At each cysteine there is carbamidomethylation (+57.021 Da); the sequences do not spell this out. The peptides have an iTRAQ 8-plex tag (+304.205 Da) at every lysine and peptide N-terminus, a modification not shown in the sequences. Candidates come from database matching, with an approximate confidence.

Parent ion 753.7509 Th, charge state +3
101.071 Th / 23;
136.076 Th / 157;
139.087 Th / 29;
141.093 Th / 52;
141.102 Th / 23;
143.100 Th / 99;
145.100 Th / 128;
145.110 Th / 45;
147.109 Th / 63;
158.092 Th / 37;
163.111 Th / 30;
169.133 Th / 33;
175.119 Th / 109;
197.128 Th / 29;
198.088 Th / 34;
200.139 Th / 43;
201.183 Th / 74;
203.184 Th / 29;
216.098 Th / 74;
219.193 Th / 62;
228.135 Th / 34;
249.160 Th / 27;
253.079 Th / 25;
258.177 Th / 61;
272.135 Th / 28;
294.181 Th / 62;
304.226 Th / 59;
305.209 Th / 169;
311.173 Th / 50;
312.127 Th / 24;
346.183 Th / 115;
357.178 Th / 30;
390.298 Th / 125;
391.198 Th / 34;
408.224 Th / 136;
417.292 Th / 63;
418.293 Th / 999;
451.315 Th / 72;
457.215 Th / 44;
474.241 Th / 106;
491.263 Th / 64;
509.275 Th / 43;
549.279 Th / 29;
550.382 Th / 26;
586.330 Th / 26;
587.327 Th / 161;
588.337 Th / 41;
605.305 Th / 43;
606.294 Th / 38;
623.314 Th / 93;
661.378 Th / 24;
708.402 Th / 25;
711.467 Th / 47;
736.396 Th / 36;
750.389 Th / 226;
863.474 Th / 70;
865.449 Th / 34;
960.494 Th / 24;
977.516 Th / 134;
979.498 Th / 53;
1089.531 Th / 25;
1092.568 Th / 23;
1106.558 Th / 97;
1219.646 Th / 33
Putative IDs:
1. IPPVNTNLENLYLQGNR: 99%
Modifications: only the fixed ones
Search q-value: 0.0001
Neutral mass: 2258.231 Da
Order not fixed by the main ion series: P2-V4, N5-N7, G15-N16
Annotated peaks: y1+ 175.119, y3+ 346.183, y4+ 474.241, y5+ 587.327, y6+ 750.389, y7+ 863.474, y8+ 977.516, y9+ 1106.558, y10+ 1219.646, b1+ 418.293, b4+ 711.467, y1-NH3+ 158.092, y2-NH3+ 272.135, y4-NH3+ 457.215, y8-NH3+ 960.494, y9-NH3+ 1089.531, a1+ 390.298, internal-PV-CO 169.133, internal-PV 197.128, internal-NT-H2O 198.088, internal-NL-CO 200.139, internal-NT 216.098, internal-NL 228.135, internal-PPV 294.181, internal-PVN 311.173, internal-NLE 357.178, internal-NLY 391.198, internal-PPVN 408.224, internal-PPVNT 509.275, internal-PPVNTN 623.314, imm(Q) 101.071, imm(Y) 136.076

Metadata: The sample material stems from Homo sapiens. Sample details: material: uterosacral ligament connective tissue. The protein sample was treated with trypsin for digestion. The instrument in this experiment was Q Exactive.